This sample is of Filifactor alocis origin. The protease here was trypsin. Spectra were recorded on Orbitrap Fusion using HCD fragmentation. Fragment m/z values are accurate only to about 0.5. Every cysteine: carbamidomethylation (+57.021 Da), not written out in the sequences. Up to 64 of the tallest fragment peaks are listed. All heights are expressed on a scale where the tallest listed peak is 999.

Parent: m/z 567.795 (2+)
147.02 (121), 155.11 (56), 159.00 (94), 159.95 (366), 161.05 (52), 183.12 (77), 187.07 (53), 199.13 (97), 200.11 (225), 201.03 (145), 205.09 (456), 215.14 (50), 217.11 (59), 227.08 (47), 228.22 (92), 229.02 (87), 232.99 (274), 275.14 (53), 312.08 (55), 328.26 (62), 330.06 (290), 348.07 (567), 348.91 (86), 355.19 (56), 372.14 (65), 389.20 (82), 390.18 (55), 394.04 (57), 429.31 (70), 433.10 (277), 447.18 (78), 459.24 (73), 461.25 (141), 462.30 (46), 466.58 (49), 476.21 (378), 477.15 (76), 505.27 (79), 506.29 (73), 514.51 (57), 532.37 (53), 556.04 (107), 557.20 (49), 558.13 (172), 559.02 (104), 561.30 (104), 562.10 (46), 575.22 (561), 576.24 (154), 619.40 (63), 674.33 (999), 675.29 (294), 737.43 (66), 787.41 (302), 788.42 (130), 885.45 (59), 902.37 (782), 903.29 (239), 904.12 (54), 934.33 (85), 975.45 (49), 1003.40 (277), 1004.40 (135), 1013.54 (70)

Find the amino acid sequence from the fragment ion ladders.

The neutral mass is 1133.575 Da for the 2+ precursor at m/z 567.795.

From the C-terminus, the y series, with water plus one proton (19.018) as its origin:
y1 147.02: +128.00 = K/Q
y 275.14: +128.12 = a gap that may be K/Q, or A + G (this step gives no order)
y 389.20: +114.06 = N
y 476.21: +87.01 = S
y 575.22: +99.01 = V
y 674.33: +99.11 = V
y 787.41: +113.08 = L/I
y 902.37: +114.96 = D
y 1003.40: +101.03 = T
From the last y ion to the whole peptide (MH+): 131.18 = M

b ladder from the N-terminus, baseline proton = 1.007:
b2 232.99: +231.98 = a gap that may be M + T (this step gives no order)
b3 348.07: +115.08 = D
b4 461.25: +113.18 = L/I

These steps get as far as MTDLVVSN<gap 128.12>(K/Q), leaving the gaps open. Any L could be I.

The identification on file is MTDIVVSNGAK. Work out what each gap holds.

128.12 = GA (calculated 128.059)
Whole peptide: calculated 1133.575 Da, measured 1133.575.

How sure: 99%
Assigned peaks: 147.02: y1, 200.11: y2-H2O, 205.09: a2, 215.14: b2-H2O, 232.99: b2, 275.14: y3, 330.06: b3-H2O, 348.07: b3, 372.14: y4-NH3, 389.20: y4, 433.10: a4, 459.24: y5-NH3, 461.25: b4, 462.30: b4 iso1, 476.21: y5, 477.15: y5 iso1, 575.22: y6, 576.24: y6 iso1, 674.33: y7, 675.29: y7 iso1, 787.41: y8, 788.42: y8 iso1, 885.45: y9-NH3, 902.37: y9, 903.29: y9 iso1, 1003.40: y10, 1004.40: y10 iso1